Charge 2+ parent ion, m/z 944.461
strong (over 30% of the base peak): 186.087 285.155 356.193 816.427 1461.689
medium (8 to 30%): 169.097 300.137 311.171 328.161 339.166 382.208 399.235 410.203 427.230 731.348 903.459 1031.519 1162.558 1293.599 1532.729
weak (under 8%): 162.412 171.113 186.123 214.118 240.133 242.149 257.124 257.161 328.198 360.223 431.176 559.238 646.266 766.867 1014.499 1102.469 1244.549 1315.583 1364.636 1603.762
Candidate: ANVAAPAMMQSPMLDAAAK - very strong
Intensity explained: 91%
Cleavages seen: 11 of 18
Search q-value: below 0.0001
Protein: Allergen V5/Tpx-1 family protein (Pden_2580, A1B573)
Neutral mass: 1886.907 Da
Annotated peaks:
- y4, 360.223
- y8, 816.427
- y9 +S, 903.459
- y10 +Q, 1031.519
- y11 +M, 1162.558
- y12 +M, 1293.599
- y13 +A, 1364.636
- y14 +P, 1461.689
- y14++, 731.348
- y15 +A, 1532.729
- y15++, 766.867
- y16 +A, 1603.762
- b2 +AN, 186.087
- b3 +V, 285.155
- b4 +A, 356.193
- b5 +A, 427.230
- y10-NH3, 1014.499
- b4-NH3, 339.166
- b5-NH3, 410.203
- a3, 257.161
- a4, 328.198
- a5, 399.235
- internal-AP, 169.097
- internal-VA, 171.113
- internal-NV-CO, 186.123
- internal-NV, 214.118
- internal-AAP, 240.133
- internal-VAA, 242.149
- internal-PAM, 300.137
- internal-AAPA, 311.171
- internal-PAMM, 431.176
- internal-PAMMQ, 559.238
- internal-PAMMQS, 646.266

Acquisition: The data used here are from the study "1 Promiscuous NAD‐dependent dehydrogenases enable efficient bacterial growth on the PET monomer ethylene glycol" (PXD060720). Taxonomy: Paracoccus denitrificans SD1. Conditions of this sample: material: cells. Proteolysis was carried out with trypsin. Fragmentation: HCD; instrument: Orbitrap Exploris 480.